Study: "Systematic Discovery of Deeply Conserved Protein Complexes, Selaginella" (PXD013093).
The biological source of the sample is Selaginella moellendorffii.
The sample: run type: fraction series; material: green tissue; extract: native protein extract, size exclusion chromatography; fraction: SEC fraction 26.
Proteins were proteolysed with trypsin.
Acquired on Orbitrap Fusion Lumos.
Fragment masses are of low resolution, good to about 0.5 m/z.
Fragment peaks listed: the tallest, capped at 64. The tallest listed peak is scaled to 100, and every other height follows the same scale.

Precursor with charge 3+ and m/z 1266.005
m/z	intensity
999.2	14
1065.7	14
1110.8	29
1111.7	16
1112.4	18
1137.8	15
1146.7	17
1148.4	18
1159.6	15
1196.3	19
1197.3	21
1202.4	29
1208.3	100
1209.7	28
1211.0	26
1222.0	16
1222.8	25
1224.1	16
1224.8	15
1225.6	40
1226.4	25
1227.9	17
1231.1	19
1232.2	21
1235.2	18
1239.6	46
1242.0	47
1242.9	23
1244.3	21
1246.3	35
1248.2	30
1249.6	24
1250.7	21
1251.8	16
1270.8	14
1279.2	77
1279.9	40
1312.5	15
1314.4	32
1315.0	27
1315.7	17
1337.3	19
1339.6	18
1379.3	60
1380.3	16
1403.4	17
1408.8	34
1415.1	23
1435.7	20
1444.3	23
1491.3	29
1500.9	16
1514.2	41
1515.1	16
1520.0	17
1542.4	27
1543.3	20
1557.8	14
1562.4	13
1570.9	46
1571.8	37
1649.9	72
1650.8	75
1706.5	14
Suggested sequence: not identified